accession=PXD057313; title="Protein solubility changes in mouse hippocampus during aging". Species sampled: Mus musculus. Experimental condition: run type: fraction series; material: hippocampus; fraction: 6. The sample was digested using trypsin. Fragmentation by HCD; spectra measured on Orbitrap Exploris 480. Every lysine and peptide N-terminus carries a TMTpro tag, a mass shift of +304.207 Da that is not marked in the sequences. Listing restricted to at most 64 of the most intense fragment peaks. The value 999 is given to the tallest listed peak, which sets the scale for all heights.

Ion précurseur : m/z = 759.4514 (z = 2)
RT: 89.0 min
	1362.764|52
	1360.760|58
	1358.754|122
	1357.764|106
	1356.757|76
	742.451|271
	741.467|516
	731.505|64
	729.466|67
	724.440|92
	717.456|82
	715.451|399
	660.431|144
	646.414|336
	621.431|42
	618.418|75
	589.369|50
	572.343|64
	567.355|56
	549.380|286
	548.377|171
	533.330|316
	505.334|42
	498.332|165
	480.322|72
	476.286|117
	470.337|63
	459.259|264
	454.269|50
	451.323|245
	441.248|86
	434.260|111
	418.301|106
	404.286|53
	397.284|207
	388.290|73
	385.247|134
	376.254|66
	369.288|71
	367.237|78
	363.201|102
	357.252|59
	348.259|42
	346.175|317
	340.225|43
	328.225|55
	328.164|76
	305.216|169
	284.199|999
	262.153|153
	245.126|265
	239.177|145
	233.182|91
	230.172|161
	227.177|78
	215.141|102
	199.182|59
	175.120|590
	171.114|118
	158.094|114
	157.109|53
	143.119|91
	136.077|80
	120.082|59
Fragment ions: 451.323 (y1 +K) | 621.431 (y3 +GL) | 376.254 (b1 +A) | 348.259 (a1) | 120.082 (imm. F) | 305.216 (cleaved tag)
Match: ASFGTEGLK 55%; else none of these 45%